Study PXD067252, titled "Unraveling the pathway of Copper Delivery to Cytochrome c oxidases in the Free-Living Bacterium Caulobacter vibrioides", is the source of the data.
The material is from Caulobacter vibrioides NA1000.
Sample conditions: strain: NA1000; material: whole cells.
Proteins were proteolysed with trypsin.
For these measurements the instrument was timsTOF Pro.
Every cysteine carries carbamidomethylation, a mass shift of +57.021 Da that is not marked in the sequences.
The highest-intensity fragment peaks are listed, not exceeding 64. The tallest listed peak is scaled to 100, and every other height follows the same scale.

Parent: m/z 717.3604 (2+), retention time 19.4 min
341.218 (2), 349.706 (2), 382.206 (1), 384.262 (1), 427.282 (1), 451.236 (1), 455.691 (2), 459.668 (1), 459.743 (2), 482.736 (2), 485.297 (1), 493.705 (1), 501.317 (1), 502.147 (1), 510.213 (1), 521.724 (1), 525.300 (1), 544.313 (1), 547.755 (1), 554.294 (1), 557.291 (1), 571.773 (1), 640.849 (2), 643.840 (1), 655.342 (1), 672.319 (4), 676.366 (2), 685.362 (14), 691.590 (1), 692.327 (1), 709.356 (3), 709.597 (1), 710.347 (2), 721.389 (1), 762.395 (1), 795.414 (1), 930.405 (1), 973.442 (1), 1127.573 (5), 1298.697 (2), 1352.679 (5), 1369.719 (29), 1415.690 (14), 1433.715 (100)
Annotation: {"b3": 341.218, "y3-NH3": 427.282, "y8++": 482.736, "y4": 501.317, "b5": 557.291, "b6": 672.319, "parent-CH4SO++": 685.362, "y6": 762.395, "parent": 1433.715}
Candidate: QLVESDM(ox)NGLRR [0.90]
PTMs: oxidation on M7 | Chemical formula: C57H100N20O21S | Mass error: -2.1 ppm | Share of listed intensity explained: 57% | Bond coverage: 5 of 11 | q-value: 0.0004